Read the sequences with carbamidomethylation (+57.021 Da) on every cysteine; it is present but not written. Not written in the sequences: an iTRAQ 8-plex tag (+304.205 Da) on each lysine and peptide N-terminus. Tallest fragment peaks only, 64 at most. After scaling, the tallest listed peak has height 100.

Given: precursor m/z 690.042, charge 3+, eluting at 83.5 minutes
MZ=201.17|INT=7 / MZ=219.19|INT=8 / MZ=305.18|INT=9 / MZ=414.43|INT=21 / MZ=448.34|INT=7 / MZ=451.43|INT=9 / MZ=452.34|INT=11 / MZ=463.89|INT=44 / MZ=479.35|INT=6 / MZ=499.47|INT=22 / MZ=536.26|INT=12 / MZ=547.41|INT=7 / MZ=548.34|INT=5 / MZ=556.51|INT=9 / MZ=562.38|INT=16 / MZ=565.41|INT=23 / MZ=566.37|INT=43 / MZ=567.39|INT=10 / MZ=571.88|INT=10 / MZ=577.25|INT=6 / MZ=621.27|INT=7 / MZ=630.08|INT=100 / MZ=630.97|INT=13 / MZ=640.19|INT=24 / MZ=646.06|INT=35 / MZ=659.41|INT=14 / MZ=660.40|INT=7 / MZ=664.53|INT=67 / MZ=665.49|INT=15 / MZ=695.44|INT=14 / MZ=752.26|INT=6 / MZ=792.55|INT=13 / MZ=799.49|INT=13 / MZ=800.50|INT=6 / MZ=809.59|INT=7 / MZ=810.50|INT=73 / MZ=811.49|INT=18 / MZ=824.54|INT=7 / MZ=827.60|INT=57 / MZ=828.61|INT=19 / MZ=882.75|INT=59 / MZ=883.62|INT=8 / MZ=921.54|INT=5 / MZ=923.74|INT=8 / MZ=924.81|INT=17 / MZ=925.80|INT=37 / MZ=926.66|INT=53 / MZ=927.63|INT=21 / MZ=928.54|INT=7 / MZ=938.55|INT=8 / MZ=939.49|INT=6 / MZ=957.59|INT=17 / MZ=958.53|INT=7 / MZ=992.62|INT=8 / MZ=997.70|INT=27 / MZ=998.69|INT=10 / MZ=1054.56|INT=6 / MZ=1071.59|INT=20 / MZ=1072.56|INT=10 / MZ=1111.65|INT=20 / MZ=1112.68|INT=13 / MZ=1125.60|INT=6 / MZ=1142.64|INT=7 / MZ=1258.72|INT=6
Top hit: FLVYVANFDEKD (very high)
Formula: C83[13C]14H146N20[15N]2O27 | Explained intensity: 69% | Bond coverage: 10 of 11 | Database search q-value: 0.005 | Precursor neutral mass: 2067.104 Da | Residues whose order the peaks leave open: K11-D12
Identified fragments: 566.37 [y2] | 695.44 [y3] | 810.50 [y4] | 957.59 [y5] | 479.35 [y5^2] | 1071.59 [y6] | 536.26 [y6^2] | 1142.64 [y7] | 571.88 [y7^2] | 452.34 [b1] | 565.41 [b2] | 664.53 [b3] | 827.60 [b4] | 414.43 [b4^2] | 926.66 [b5] | 463.89 [b5^2] | 997.70 [b6] | 499.47 [b6^2] | 1111.65 [b7] | 556.51 [b7^2] | 1258.72 [b8] | 630.08 [b8^2] | 792.55 [y4-18] | 1054.56 [y6-17] | 1125.60 [y7-17] | 809.59 [b4-18] | 567.39 [y2+i] | 665.49 [b3+i] | 811.49 [y4+i] | 828.61 [b4+i] | 927.63 [b5+i] | 958.53 [y5+i] | 998.69 [b6+i] | 1072.56 [y6+i] | 1112.68 [b7+i]

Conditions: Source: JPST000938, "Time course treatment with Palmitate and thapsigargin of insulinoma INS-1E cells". The sample under study is from Rattus rattus. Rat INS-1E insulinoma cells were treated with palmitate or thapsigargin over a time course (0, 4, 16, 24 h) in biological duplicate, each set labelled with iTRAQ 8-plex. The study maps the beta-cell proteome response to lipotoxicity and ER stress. Recorded for this sample: material: INS-1E insulinoma cells; strain: INS-1E. Proteolytic enzyme: trypsin. The mass spectrometer used was LTQ Orbitrap Velos, with CID as the fragmentation method. Fragment m/z values are accurate only to about 0.5.